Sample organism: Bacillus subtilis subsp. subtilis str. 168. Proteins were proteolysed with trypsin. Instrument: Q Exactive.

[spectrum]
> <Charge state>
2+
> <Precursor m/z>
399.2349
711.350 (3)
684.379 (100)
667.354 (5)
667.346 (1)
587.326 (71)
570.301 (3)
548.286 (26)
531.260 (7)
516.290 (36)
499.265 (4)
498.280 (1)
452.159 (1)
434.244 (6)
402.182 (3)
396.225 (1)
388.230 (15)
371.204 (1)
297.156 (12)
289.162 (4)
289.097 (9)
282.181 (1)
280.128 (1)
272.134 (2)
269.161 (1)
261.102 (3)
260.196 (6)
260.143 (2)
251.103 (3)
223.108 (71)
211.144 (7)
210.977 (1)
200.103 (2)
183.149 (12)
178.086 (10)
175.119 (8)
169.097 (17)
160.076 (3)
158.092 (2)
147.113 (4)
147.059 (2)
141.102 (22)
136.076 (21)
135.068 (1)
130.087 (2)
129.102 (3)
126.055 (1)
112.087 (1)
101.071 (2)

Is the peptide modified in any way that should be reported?
The answer is no.

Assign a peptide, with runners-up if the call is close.
LPAQVNR
Probability: 0.99
Other candidates: none

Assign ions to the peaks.
175.119: y1, 289.162: y2, 388.230: y3, 516.290: y4, 587.326: y5, 684.379: y6, 211.144: b2, 282.181: b3, 158.092: y1-NH3, 272.134: y2-NH3, 371.204: y3-NH3, 498.280: y4-H2O, 499.265: y4-NH3, 570.301: y5-NH3, 667.354: y6-NH3, 183.149: a2, 141.102: int. PA-CO, 169.097: int. PA, 200.103: int. AQ, 297.156: int. PAQ, 396.225: int. PAQV, 101.071: Imm-Q, 112.087: Imm-R-NH3

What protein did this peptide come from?
Putative NAD(P)H nitroreductase YdgI (ydgI, P96707), residues 126 to 132.